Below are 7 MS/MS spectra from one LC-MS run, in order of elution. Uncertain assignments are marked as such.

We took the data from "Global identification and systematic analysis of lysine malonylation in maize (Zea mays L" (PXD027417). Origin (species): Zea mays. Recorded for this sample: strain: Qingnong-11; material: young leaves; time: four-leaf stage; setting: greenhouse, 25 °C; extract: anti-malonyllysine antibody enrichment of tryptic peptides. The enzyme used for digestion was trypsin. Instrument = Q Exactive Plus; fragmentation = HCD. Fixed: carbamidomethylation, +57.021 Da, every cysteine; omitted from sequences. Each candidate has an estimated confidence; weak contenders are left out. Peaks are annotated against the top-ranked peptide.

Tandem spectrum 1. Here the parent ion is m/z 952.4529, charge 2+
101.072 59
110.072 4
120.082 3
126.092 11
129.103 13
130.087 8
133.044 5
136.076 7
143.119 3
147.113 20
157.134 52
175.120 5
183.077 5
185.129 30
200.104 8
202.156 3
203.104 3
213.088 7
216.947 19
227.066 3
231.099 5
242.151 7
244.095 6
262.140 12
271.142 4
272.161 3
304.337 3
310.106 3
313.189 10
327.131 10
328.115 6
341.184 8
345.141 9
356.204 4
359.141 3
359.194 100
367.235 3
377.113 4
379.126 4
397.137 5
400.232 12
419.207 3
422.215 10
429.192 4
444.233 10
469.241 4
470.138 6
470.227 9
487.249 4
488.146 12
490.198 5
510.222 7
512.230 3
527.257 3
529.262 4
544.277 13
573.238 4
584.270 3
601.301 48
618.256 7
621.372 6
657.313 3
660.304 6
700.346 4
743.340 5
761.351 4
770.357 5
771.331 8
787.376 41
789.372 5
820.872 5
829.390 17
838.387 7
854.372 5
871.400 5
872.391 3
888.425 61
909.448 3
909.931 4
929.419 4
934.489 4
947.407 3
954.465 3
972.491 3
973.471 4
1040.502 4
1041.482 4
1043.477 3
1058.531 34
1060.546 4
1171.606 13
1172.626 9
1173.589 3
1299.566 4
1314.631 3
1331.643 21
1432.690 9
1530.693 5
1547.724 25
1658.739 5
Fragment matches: [(147.11, "y1"), (262.14, "y2"), (359.19, "y3"), (487.25, "y4"), (544.28, "y5"), (601.30, "y6"), (787.38, "y7"), (888.43, "y8"), (185.13, "b2"), (313.19, "b3"), (529.26, "b5"), (129.10, "y1-H2O"), (130.09, "y1-NH3"), (341.18, "y3-H2O"), (469.24, "y4-H2O"), (470.23, "y4-NH3"), (584.27, "y6-NH3"), (770.36, "y7-NH3"), (871.40, "y8-NH3"), (157.13, "a2"), (213.09, "int PD"), (242.15, "int LQ"), (244.10, "int QN[+0.9840]"), (327.13, "int QN[+0.9840]T-H2O"), (345.14, "int QN[+0.9840]T"), (377.11, "int N[+0.9840]TC"), (429.19, "int WGGQ"), (490.20, "int N[+0.9840]TCL"), (101.07, "imm(Q)"), (133.04, "imm(C(cam))"), (872.39, "y8-NH3 13C")]
ID: ALQN[+0.9840]TCLK[+86.0004]TWGGQPDK, probability 90%
Residues whose order the peaks leave open: A1-L2, N4-T5, C6-K8

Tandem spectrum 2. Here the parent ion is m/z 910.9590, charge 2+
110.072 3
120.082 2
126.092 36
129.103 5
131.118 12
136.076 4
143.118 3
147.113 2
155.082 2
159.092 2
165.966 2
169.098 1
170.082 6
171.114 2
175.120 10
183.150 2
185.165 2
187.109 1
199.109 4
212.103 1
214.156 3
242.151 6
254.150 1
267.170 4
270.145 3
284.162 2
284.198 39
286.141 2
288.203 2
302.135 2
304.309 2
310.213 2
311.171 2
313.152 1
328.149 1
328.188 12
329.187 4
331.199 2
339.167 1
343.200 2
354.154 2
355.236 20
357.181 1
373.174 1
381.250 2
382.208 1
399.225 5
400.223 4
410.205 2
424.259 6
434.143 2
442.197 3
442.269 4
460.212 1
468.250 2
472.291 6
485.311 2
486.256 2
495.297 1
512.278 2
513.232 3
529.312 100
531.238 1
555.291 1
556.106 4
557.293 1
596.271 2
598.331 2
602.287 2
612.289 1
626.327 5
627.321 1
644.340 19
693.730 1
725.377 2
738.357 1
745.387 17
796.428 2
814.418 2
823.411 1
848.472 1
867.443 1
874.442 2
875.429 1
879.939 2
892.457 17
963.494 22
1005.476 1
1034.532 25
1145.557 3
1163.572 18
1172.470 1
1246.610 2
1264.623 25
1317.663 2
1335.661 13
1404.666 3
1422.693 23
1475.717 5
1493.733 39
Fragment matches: [(175.12, "y1"), (288.20, "y2"), (472.29, "y4"), (529.31, "y5"), (644.34, "y6"), (745.39, "y7"), (892.46, "y8"), (963.49, "y9"), (1034.53, "y10"), (1163.57, "y11"), (1264.62, "y12"), (1335.66, "y13"), (1422.69, "y14"), (1493.73, "y15"), (328.19, "b2"), (399.23, "b3"), (486.26, "b4"), (557.29, "b5"), (626.33, "y6-H2O"), (874.44, "y8-H2O"), (875.43, "y8-NH3"), (1145.56, "y11-H2O"), (1246.61, "y12-H2O"), (1475.72, "y15-H2O"), (738.36, "y15-H2O++"), (468.25, "b4-H2O"), (155.08, "int GP"), (286.14, "int K[+86.0004]A"), (302.14, "int ATE"), (373.17, "int K[+86.0004]AS"), (120.08, "imm(F)"), (329.19, "b2 13C"), (627.32, "y6-H2O 13C")]
ID: LK[+86.0004]ASATEAAFTN[+0.9840]GPSLR, probability 90%
Residues whose order the peaks leave open: L1-K2, P14-S15

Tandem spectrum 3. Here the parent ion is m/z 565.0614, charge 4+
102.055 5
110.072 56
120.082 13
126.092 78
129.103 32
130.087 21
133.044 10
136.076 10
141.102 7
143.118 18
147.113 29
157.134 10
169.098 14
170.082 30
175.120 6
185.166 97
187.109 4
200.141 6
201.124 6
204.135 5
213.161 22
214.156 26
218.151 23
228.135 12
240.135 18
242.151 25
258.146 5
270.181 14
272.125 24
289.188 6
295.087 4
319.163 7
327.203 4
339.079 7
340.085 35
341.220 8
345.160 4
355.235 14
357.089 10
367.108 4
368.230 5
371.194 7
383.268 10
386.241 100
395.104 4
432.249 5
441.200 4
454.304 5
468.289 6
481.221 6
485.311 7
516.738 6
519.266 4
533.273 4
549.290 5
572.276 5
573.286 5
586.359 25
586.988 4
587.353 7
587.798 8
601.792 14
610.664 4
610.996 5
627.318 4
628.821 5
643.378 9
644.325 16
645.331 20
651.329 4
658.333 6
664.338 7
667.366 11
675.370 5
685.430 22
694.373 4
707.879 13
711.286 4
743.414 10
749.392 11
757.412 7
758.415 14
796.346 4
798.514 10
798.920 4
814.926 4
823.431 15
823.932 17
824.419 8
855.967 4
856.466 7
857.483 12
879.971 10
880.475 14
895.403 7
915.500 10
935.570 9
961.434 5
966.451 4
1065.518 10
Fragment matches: [(147.11, "y1"), (218.15, "y2"), (289.19, "y3"), (386.24, "y4"), (485.31, "y5"), (586.36, "y6"), (685.43, "y7"), (798.51, "y8"), (935.57, "y9"), (468.29, "y9++"), (643.38, "y12++"), (743.41, "y14++"), (823.43, "y15++"), (549.29, "y15+++"), (879.97, "y16++"), (586.99, "y16+++"), (915.50, "y17++"), (610.66, "y17+++"), (213.16, "b2"), (129.10, "y1-H2O"), (130.09, "y1-NH3"), (200.14, "y2-H2O"), (201.12, "y2-NH3"), (368.23, "y4-H2O"), (814.93, "y15-NH3++"), (185.17, "a2"), (141.10, "int PA-CO"), (169.10, "int PA"), (240.14, "int PAA"), (345.16, "int ALC"), (102.06, "imm(E)"), (110.07, "imm(H)"), (133.04, "imm(C(cam))"), (587.35, "y6 13C"), (611.00, "y17+++ 13C"), (823.93, "y15++ 13C"), (880.48, "y16++ 13C")]
ID: LVK[+86.0004]ALCAEHNVHLVTVPAAK at M+1, probability 90%
Residues whose order the peaks leave open: L1-V2, A7-E8, H9-V11

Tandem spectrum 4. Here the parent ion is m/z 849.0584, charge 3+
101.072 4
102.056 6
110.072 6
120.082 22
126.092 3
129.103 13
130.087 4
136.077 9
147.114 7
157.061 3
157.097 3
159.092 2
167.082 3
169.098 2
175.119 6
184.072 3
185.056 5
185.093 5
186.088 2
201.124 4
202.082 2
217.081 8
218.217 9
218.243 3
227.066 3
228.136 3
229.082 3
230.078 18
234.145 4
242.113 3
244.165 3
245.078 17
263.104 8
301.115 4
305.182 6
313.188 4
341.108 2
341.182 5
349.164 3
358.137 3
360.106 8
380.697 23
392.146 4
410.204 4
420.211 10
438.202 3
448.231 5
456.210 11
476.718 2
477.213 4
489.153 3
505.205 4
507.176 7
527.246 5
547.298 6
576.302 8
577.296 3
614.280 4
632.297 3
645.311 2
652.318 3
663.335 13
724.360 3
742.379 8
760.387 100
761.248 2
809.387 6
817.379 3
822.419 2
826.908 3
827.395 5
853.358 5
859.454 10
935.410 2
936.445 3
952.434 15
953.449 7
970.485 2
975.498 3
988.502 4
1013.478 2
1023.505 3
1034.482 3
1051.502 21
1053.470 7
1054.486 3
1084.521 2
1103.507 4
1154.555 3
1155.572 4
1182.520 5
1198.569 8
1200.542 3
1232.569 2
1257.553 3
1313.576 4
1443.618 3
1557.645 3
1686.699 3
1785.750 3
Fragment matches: [(147.11, "y1"), (234.15, "y2"), (305.18, "y3"), (420.21, "y4"), (576.30, "y6"), (663.34, "y7"), (760.39, "y8"), (380.70, "y8++"), (859.45, "y9"), (988.50, "y10"), (1232.57, "y12"), (230.08, "b2"), (301.12, "b3"), (358.14, "b4"), (505.21, "b5"), (853.36, "b8"), (952.43, "b9"), (476.72, "b9++"), (1051.50, "b10"), (1198.57, "b11"), (1686.70, "b15"), (129.10, "y1-H2O"), (130.09, "y1-NH3"), (742.38, "y8-H2O"), (970.49, "y10-H2O"), (341.11, "b4-NH3"), (935.41, "b9-NH3"), (1034.48, "b10-NH3"), (1054.49, "b20-H2O++"), (202.08, "a2"), (477.21, "a5"), (1023.51, "a10"), (157.10, "int GV"), (167.08, "int PS-H2O"), (185.09, "int PS"), (217.08, "int DE-CO"), (227.07, "int DE-H2O"), (242.11, "int PSG"), (245.08, "int DE"), (263.10, "int FD"), (313.19, "int NVV"), (341.18, "int VPSG"), (349.16, "int PHN"), (360.11, "int DED"), (392.15, "int FDE"), (448.23, "int PHNV"), (456.21, "int PSGVD"), (489.15, "int DEDE"), (507.18, "int FDED"), (527.25, "int PSGVDA"), (547.30, "int PHNVV"), (102.06, "imm(E)"), (110.07, "imm(H)"), (120.08, "imm(F)"), (953.45, "b9 13C")]
ID: NN[+0.9840]AGFPHNVVFDEDEVPSGVDASK, probability 55%; or N[+0.9840]NAGFPHNVVFDEDEVPSGVDASK, probability 40%

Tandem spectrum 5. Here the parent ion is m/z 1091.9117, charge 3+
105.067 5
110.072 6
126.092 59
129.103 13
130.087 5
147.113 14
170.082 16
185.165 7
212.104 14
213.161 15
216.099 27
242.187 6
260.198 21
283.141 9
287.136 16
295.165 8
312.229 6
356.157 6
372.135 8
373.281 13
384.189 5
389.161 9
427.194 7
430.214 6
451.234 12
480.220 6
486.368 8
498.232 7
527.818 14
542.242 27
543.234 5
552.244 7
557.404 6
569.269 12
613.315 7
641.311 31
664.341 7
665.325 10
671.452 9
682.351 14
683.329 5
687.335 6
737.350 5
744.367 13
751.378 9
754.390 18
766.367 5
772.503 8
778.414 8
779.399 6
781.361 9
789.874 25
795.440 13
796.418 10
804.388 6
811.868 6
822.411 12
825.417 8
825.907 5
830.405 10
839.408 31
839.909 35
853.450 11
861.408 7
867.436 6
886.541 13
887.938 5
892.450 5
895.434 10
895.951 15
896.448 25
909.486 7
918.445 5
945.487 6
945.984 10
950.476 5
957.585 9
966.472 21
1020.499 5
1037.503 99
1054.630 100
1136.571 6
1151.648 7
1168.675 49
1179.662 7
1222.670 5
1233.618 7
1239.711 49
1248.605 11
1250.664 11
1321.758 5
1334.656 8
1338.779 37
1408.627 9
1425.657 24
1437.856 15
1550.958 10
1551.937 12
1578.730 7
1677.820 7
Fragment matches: [(147.11, "y1"), (260.20, "y2"), (373.28, "y3"), (486.37, "y4"), (557.40, "y5"), (671.45, "y6"), (772.50, "y7"), (886.54, "y8"), (957.59, "y9"), (1054.63, "y10"), (527.82, "y10++"), (1168.68, "y11"), (1239.71, "y12"), (1338.78, "y13"), (1437.86, "y14"), (1550.96, "y15"), (216.10, "b2"), (287.14, "b3"), (687.34, "b7"), (895.43, "b9"), (966.47, "b10"), (1037.50, "b11"), (1248.61, "b13"), (1408.63, "b14"), (811.87, "b15++"), (861.41, "b16++"), (129.10, "y1-H2O"), (130.09, "y1-NH3"), (242.19, "y2-H2O"), (1151.65, "y11-NH3"), (1222.67, "y12-NH3"), (1321.76, "y13-NH3"), (356.16, "b4-H2O"), (427.19, "b5-H2O"), (867.44, "a9"), (185.17, "int VL-CO"), (212.10, "int PN"), (213.16, "int VL"), (283.14, "int APN"), (312.23, "int VLV"), (372.14, "int PNC"), (384.19, "int PANT"), (451.23, "int LEAH"), (498.23, "int PANTN"), (569.27, "int PANTNA"), (110.07, "imm(H)"), (896.45, "b9 13C"), (1551.94, "y15 13C")]
ID: SQASALEAHAAPNCK[+86.0004]VLVVANPANTNALILK at M+2, probability 90%
Residues whose order the peaks leave open: S1-Q2, S4-E7, A8-H9, P12-N13

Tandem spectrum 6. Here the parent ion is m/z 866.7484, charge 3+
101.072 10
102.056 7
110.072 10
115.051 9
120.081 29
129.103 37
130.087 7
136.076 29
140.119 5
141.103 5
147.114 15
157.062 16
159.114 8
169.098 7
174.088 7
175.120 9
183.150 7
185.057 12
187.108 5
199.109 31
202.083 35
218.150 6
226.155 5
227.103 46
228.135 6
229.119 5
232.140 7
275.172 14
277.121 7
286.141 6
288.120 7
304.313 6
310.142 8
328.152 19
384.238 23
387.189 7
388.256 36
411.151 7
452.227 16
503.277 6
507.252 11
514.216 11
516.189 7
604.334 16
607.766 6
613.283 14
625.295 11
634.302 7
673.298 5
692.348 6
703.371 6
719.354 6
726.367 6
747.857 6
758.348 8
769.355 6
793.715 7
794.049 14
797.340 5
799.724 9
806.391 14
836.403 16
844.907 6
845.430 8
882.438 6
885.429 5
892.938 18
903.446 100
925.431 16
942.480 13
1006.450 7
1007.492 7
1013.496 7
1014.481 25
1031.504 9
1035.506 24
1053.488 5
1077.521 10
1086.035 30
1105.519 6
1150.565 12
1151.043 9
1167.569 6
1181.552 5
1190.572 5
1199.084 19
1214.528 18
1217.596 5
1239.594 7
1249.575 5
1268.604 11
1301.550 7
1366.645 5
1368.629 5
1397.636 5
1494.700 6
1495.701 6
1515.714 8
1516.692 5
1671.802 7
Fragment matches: [(147.11, "y1"), (218.15, "y2"), (275.17, "y3"), (388.26, "y4"), (503.28, "y5"), (604.33, "y6"), (719.35, "y7"), (806.39, "y8"), (903.45, "y9"), (452.23, "y9++"), (1031.50, "y10"), (1217.60, "y12"), (1368.63, "y13"), (1515.71, "y14"), (758.35, "y14++"), (1671.80, "y16"), (836.40, "y16++"), (892.94, "y17++"), (942.48, "y18++"), (1035.51, "y20++"), (1086.04, "y21++"), (1150.57, "y22++"), (1199.08, "y23++"), (799.72, "y23+++"), (202.08, "b2"), (129.10, "y1-H2O"), (130.09, "y1-NH3"), (885.43, "y9-H2O"), (1013.50, "y10-H2O"), (1014.48, "y10-NH3"), (507.25, "y10-H2O++"), (1077.52, "y21-NH3++"), (1190.57, "y23-NH3++"), (185.06, "b2-NH3"), (411.15, "b4-NH3"), (797.34, "b8-NH3"), (174.09, "a2"), (159.11, "int SV-CO"), (169.10, "int SV-H2O"), (187.11, "int SV"), (199.11, "int PE-CO"), (227.10, "int PE"), (228.14, "int VQ"), (229.12, "int EV"), (286.14, "int GEV"), (288.12, "int ETG"), (310.14, "int PET-H2O"), (328.15, "int PET"), (387.19, "int TGEV"), (514.22, "int PETGE"), (516.19, "int PSDTD"), (613.28, "int PETGEV"), (101.07, "imm(Q)"), (102.06, "imm(E)"), (120.08, "imm(F)")]
ID: SNPETGEVIGVFESVQPSDTDLGAK + a sodium ion in place of a proton (+21.982 Da) (site open), probability 90%

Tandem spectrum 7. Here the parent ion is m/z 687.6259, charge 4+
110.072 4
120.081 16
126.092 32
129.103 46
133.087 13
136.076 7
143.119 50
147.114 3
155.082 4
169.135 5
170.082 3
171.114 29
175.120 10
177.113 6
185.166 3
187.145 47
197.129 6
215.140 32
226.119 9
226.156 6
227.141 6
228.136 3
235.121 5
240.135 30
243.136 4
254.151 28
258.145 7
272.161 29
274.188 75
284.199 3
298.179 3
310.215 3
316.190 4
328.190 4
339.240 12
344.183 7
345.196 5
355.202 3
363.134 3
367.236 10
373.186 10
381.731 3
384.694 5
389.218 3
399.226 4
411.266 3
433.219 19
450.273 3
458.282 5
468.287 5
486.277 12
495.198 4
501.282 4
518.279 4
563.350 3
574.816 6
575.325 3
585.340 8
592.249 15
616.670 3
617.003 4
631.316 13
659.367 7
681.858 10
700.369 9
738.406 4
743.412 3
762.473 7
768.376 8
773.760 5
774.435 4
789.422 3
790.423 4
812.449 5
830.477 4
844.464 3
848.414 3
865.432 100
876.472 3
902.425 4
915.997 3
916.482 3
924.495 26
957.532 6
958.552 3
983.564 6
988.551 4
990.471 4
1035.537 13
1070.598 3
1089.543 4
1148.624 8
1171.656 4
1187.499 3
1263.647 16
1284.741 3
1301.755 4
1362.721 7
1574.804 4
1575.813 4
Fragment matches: [(175.12, "y1"), (274.19, "y2"), (389.22, "y3"), (631.32, "y5"), (768.38, "y6"), (384.69, "y6++"), (865.43, "y7"), (433.22, "y7++"), (171.11, "b2"), (272.16, "b3"), (254.15, "b3-H2O"), (367.24, "b4-H2O"), (468.29, "b5-H2O"), (143.12, "a2"), (155.08, "int PG"), (187.15, "int LT-CO"), (197.13, "int LT-H2O"), (215.14, "int LT"), (226.12, "int PGA"), (226.16, "int KP"), (235.12, "int PH"), (240.14, "int EK-H2O"), (243.14, "int LE"), (258.15, "int EK"), (298.18, "int TLT-H2O"), (316.19, "int TLT"), (328.19, "int LK[+86.0004]"), (344.18, "int TLE"), (355.20, "int EKP"), (373.19, "int PGAF"), (486.28, "int PGAFL"), (495.20, "int HNQD"), (585.34, "int PGAFLV"), (592.25, "int PHNQD"), (110.07, "imm(H)"), (120.08, "imm(F)")]
ID: GLTLTLEKPGAFLVDLK[+86.0004]PHNQDVR, probability 20%; or GLTLTLEK[+86.0004]PGAFLVDLKPHNQDVR, probability 15%